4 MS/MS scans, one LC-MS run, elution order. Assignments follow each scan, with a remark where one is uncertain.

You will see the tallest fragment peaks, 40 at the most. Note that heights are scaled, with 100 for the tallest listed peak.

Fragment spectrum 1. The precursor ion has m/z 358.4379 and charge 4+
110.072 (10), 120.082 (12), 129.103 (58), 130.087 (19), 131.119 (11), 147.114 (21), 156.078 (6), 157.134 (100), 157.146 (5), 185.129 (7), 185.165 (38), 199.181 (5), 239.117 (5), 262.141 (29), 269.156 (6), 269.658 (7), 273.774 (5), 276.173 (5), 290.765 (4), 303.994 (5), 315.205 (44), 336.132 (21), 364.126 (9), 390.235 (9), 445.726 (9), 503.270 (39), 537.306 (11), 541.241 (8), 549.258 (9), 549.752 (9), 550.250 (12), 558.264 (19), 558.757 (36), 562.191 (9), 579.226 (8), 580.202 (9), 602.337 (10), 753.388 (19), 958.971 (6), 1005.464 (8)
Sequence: AILQN[+0.9840]HTDFKDK - likely, 75%; AILQ[+0.9840]NHTDFKDK - unlikely, 25%
Too few site-determining ions to place the modification firmly.
Protein match: Histone-arginine methyltransferase CARM1 (CARM1, Q86X55)
Explained peaks (first sequence): y1 (147.11) | y2 (262.14) | y3 (390.24) | y4 (537.31) | y4^2+ (269.16) | y6 (753.39) | y7^2+ (445.73) | y8 (1005.46) | b2 (185.13) | y1-H2O (129.10) | y1-NH3 (130.09) | y9-H2O^2+ (558.26) | y9-NH3^2+ (558.76) | a2 (157.13) | int. HT (239.12) | int. FK (276.17) | imm H (110.07) | imm F (120.08)

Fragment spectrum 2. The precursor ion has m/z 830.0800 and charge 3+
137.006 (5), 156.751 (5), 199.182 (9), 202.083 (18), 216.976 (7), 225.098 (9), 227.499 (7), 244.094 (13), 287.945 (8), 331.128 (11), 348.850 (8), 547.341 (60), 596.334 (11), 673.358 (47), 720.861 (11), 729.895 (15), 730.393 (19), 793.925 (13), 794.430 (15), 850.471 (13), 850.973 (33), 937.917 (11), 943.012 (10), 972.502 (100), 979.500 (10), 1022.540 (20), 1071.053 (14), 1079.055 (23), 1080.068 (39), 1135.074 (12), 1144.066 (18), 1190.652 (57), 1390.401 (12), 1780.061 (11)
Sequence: NSENVDELQLPEGFRPDFRPK as its M+1 isotope - likely, 80%; NSEN[+0.9840]VDELQLPEGFRPDFRPK - unlikely, 5%
A deamidated peptide is hard to tell from a heavier isotope of the unmodified one.
Protein match: E3 ubiquitin-protein ligase UBR2 (UBR2, Q8IWV8)
Explained peaks (first sequence): y4 (547.34) | y11^2+ (673.36) | y12^2+ (729.90) | y13^2+ (793.93) | y14^2+ (850.47) | y16^2+ (972.50) | y18^2+ (1079.06) | b2 (202.08) | b3 (331.13) | y19-NH3^2+ (1135.07) | int. EN (244.09) | y12^2+ iso1 (730.39) | y13^2+ iso1 (794.43) | y14^2+ iso1 (850.97)

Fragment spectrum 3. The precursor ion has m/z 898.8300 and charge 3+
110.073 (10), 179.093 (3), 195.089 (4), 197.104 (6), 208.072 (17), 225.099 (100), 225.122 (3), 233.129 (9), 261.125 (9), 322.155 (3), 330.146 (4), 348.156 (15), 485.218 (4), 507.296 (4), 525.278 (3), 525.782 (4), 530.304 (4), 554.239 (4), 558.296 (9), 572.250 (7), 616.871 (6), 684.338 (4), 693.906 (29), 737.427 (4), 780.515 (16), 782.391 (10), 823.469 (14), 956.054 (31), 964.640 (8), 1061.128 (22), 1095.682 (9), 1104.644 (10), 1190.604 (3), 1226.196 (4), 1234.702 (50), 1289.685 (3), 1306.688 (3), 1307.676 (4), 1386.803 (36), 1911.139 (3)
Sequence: SHPYSPLPGLASVPGHM[+15.9949]ALPRPGVIK - probable, 90%
Error: +7.6 ppm | Protein match: Fos-related antigen 2 (FOSL2, P15408)
Explained peaks: y16^2+ (823.47) | b2 (225.10) | b3 (322.16) | b4 (485.22) | b5 (572.25) | b7 (782.39) | b10^2+ (525.28) | b13 (1306.69) | b5-H2O (554.24) | a2 (197.10) | int. GH (195.09) | int. PY-CO (233.13) | int. PY (261.13) | int. PYS-H2O (330.15) | int. PYS (348.16) | int. PYSPL (558.30) | imm H (110.07) | b10^2+ iso1 (525.78)

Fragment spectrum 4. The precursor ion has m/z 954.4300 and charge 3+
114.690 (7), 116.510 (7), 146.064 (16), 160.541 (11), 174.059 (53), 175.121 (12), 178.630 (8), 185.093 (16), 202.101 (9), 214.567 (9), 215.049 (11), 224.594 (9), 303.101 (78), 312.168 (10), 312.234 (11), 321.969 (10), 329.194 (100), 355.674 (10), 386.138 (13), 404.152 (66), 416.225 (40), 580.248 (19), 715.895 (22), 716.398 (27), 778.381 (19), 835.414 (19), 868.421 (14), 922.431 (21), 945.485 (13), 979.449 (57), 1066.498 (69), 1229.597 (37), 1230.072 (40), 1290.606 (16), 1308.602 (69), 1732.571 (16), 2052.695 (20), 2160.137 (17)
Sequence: [+42.0106]-METPFYGDEALSGLGGGASGSGGSFASPGR - probable, 90%
Error: +2.5 ppm | Protein match: Transcription factor JunD (JUND, P17535)
Explained peaks: y1 (175.12) | y3 (329.19) | y4 (416.23) | y8 (778.38) | y9 (835.41) | y10 (922.43) | y11 (979.45) | y12 (1066.50) | y16 (1308.60) | b1 (174.06) | b2 (303.10) | b3 (404.15) | y3-NH3 (312.17) | y16-H2O (1290.61) | b3-H2O (386.14) | a1 (146.06) | int. SP (185.09)

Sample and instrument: Taxonomy: Homo sapiens. The digesting enzyme was trypsin. For these spectra the fragmentation method was HCD.